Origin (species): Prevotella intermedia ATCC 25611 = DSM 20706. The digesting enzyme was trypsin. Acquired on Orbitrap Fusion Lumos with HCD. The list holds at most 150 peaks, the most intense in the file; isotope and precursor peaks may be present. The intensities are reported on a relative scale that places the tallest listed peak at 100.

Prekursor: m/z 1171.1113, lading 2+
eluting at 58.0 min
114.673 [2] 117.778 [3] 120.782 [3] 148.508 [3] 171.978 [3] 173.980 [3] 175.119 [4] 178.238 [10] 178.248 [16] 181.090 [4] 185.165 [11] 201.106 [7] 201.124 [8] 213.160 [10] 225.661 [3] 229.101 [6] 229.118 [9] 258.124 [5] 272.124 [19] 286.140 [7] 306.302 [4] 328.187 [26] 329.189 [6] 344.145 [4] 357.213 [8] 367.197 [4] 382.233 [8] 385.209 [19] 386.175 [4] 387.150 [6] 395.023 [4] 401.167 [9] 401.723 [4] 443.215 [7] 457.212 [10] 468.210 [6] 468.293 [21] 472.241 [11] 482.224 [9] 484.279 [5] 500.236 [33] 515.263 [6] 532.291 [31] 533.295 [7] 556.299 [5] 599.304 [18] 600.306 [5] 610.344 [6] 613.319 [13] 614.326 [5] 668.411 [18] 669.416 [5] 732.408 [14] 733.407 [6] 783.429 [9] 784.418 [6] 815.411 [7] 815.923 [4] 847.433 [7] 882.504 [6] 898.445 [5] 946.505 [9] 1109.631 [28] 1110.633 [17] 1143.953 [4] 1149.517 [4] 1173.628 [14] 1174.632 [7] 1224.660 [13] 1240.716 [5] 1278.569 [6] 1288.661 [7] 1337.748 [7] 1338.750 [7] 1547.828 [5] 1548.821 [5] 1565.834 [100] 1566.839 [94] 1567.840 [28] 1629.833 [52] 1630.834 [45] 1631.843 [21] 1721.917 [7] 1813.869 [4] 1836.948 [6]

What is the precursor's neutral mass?
Mass (neutral) 2340.208 Da, computed as (m/z − 1.00728) × 2.

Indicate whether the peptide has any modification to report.
The answer is yes: oxidation on M21.

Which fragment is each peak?
175.119 = y1 | 532.291 = y4 | 732.408 = y6 | 847.433 = y7 | 946.505 = y8 | 1173.628 = y11 | 1288.661 = y12 | 1629.833 = y15 | 213.160 = b2 | 328.187 = b3 | 556.299 = b5 | 613.319 = b6 | 468.293 = y4-CH4SO | 515.263 = y4-NH3 | 668.411 = y6-CH4SO | 882.504 = y8-CH4SO | 1109.631 = y11-CH4SO | 1224.660 = y12-CH4SO | 1337.748 = y13-CH4SO | 1565.834 = y15-CH4SO | 1721.917 = y17-CH4SO | 1836.948 = y18-CH4SO | 185.165 = a2 | 272.124 = internal DGV | 286.140 = internal IDG | 344.145 = internal DID | 385.209 = internal IDGV | 401.167 = internal DIDG | 443.215 = internal VDID | 457.212 = internal PMLD | 329.189 = b3 M+1 | 533.295 = y4 M+1 | 614.326 = b6 M+1 | 669.416 = y6-CH4SO M+1 | 733.407 = y6 M+1 | 1110.633 = y11-CH4SO M+1 | 1174.632 = y11 M+1 | 1338.750 = y13-CH4SO M+1 | 1566.839 = y15-CH4SO M+1 | 1567.840 = y15-CH4SO M+2 | 1630.834 = y15 M+1 | 1631.843 = y15 M+2

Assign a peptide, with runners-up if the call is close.
1. IVDIDGVPMLDGGIVDSIPLM(ox)R	near certain, 99%

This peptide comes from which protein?
Patatin family protein (CTM50_04865, A0A2D3NAM9), residues 157 to 178 (other genes whose proteins hold it: 4).

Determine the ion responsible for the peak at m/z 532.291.
The peak at m/z 532.291 belongs to y4, i.e. the last 4 residues (PLMR), charge 1+.

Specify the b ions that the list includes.
b2, b3, b5 and b6.

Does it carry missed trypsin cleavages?
No.